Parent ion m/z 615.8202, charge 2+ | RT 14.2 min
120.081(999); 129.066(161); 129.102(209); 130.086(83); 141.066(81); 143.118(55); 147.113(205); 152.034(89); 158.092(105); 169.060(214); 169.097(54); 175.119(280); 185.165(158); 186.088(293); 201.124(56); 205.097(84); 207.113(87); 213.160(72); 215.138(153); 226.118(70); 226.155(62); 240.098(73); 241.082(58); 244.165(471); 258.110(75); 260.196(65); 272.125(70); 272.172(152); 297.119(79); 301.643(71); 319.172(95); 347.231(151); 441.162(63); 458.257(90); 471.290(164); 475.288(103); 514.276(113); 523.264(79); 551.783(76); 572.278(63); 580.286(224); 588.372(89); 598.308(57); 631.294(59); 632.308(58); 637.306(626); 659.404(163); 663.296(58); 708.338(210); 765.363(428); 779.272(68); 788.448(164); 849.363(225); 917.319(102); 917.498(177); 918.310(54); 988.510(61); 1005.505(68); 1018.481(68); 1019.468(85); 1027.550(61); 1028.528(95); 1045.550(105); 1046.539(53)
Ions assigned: 129.102 = y(1)-H2O, 130.086 = y(1)-NH3, 147.113 = y(1), 158.092 = a(2), 169.060 = b(2)-NH3, 186.088 = b(2), 260.196 = y(2), 297.119 = b(3)-NH3, 347.231 = y(3), 458.257 = y(4)-NH3, 475.288 = y(4), 514.276 = y(9)-H2O++, 588.372 = y(5), 659.404 = y(6), 788.448 = y(7), 917.498 = y(8), 1027.550 = y(9)-H2O, 1028.528 = y(9)-NH3, 1045.550 = y(9)
First choice: GQQEEALQSLK, near certain
Modified residues: none; Calculated mass: 1229.6252 Da; Intensity explained: 28%; Bond coverage: 9 of 10; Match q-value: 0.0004; Protein's organism: Mus musculus; Residues whose order the peaks leave open: G1-Q2

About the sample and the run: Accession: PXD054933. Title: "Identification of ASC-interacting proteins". The material is from Mus musculus. The sample: material: bone marrow-derived macrophages; genotype: Asc knockout; treatment: LPS plus ATP; dose: LPS 500 ng/mL, ATP 5 mM; extract: anti-ASC immunoprecipitation. Enzymatic digestion was performed using trypsin. Spectra from Q Exactive HF, fragmentation method HCD.